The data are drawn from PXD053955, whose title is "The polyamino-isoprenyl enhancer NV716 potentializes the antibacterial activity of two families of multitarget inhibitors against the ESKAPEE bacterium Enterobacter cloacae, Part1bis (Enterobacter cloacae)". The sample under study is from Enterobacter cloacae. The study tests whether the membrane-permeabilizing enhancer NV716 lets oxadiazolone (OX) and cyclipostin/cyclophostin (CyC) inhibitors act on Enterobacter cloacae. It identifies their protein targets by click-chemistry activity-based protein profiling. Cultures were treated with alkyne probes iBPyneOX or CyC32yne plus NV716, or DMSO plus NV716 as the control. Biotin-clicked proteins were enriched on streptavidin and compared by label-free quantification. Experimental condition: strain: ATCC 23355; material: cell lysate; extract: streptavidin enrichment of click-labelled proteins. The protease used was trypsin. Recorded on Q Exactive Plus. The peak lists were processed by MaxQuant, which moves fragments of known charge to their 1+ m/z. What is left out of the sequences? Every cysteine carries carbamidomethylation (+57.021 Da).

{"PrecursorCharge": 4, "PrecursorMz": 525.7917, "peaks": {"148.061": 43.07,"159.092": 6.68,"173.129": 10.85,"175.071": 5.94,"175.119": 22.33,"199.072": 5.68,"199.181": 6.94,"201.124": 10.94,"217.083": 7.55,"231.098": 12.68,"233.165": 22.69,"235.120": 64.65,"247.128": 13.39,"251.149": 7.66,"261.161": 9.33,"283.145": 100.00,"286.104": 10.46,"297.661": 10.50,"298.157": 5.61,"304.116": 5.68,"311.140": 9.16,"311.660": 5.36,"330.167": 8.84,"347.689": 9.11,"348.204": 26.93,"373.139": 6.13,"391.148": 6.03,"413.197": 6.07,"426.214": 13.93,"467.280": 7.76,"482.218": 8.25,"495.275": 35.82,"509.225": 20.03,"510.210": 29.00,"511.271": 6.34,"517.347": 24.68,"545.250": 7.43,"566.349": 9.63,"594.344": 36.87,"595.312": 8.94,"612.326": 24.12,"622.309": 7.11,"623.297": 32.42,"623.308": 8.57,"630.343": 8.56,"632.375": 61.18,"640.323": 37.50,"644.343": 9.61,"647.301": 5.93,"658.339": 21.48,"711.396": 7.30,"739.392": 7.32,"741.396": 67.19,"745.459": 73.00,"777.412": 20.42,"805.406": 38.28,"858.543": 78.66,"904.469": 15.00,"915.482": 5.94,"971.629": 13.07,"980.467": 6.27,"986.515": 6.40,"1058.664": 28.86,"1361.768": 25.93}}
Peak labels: y7 (858.54); y6 (745.46); y5 (632.38); b5 (640.32); b5-NH3 (623.30); b4-NH3 (510.21); y9 (1058.66); y12 (1361.77); y4 (517.35); a5 (612.33); y1 (175.12); b4-H2O (509.23); y8 (971.63); int SSE-H2O (286.10); int ESL (330.17); b6 (739.39); a6 (711.40); b5-H2O (622.31); b3 (413.20); int SSES (391.15); int SSE (304.12); b5-H2O²⁺ (311.66)
Proposed sequence: QFHNLVSSESLLIDTLKR
Reliability: secure, 99%
Other contenders: none in contention
Modifications: none | Theoretical neutral mass: 2099.1375 Da | Share of listed intensity explained: 42% | Protein match: mannose-1-phosphate guanylyltransferase (HWQ14_12995, A0A7H8UFG3) | Protein's organism: Enterobacter cloacae | Neutral mass: 2099.138 Da